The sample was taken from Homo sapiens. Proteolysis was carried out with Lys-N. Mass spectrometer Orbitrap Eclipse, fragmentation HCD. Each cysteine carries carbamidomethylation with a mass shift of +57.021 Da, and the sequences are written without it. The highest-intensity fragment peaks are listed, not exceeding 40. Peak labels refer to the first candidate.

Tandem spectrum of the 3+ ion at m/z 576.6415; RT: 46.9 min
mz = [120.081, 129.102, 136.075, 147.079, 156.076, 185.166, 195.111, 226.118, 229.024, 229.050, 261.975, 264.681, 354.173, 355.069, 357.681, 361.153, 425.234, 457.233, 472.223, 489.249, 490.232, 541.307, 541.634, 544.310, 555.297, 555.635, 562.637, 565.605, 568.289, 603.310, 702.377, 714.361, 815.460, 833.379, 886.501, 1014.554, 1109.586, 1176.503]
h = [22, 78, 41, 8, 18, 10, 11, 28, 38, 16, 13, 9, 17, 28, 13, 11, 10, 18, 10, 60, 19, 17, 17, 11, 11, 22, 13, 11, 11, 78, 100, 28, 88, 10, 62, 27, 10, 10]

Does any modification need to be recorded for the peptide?
Yes, record oxidation on M3.

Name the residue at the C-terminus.
E = glutamate.

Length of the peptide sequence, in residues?
The peptide has 15 residues.

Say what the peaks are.
490.23 y4 | 603.31 y5 +I | 702.38 y6 +V | 815.46 y7 +L | 886.50 y8 +A | 1014.55 y9 +Q | 489.25 b4 | 714.36 b6 +PQ | 357.68 b6++ | 457.23 b8++ +QA | 226.12 b2-NH3 | 472.22 b4-NH3 | 568.29 b5-H2O | 361.15 int(NM(+15.99)V)

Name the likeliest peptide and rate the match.
KNM(+15.99)VPQQALVIREGE
Estimated probability: 99%

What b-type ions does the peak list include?
b4, b6 and b8.

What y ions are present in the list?
y4, y5, y6, y7, y8 and y9.

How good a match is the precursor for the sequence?
Calculation gives m/z 576.6418, hence an error of -0.5 ppm.

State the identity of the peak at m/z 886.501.
m/z 886.501, ion y8, the last 8 residues (ALVIREGE), charge 1+.